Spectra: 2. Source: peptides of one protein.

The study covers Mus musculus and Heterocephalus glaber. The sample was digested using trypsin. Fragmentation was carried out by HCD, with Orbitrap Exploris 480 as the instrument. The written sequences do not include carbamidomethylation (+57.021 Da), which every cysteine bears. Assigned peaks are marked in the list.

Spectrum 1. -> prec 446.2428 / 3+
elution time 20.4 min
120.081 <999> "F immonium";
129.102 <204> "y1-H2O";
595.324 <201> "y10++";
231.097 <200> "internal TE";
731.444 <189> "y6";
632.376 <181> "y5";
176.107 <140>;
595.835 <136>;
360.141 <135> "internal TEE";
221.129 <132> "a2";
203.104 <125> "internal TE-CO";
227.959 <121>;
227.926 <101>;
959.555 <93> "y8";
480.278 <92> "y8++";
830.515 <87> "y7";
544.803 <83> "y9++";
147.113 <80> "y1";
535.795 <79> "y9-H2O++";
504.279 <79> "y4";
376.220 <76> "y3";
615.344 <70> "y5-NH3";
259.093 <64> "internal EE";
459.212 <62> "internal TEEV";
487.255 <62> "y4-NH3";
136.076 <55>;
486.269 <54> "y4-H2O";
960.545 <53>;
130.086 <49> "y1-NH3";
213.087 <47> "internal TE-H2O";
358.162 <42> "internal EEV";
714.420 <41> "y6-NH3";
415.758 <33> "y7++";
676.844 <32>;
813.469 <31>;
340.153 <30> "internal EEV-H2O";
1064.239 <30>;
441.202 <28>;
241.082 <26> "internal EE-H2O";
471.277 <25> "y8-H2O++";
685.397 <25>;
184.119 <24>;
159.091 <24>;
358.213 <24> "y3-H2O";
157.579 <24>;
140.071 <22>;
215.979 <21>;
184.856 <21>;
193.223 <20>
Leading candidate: FTEEVVKQTQK - almost certain, 99%

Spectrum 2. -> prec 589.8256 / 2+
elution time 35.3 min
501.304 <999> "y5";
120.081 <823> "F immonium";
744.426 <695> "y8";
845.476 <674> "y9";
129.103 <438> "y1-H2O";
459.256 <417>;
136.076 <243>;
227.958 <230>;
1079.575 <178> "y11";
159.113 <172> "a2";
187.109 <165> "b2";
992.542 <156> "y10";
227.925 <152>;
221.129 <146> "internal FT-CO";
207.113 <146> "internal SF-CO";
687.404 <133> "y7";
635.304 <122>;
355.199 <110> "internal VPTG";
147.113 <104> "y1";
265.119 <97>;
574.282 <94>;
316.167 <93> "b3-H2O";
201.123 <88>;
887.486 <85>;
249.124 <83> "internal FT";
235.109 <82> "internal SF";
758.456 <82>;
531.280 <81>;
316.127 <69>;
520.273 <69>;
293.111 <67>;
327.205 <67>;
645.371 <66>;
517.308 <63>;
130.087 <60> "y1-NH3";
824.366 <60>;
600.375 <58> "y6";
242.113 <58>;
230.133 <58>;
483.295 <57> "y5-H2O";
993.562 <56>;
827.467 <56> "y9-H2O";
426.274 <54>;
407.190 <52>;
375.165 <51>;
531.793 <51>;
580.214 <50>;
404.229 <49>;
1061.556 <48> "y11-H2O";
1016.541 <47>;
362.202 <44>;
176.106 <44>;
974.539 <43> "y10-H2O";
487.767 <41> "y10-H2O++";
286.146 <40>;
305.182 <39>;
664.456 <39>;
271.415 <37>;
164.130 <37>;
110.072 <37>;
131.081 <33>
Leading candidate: VSFTGSVPTGVK - almost certain, 99%

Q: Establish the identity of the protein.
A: 4-trimethylaminobutyraldehyde dehydrogenase (ALDH9A1, G5AQ32, Heterocephalus glaber).

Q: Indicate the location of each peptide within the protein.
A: VSFTGSVPTGVK (252-263), FTEEVVKQTQK (328-338).

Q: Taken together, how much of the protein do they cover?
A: 23 of 518 residues (4%).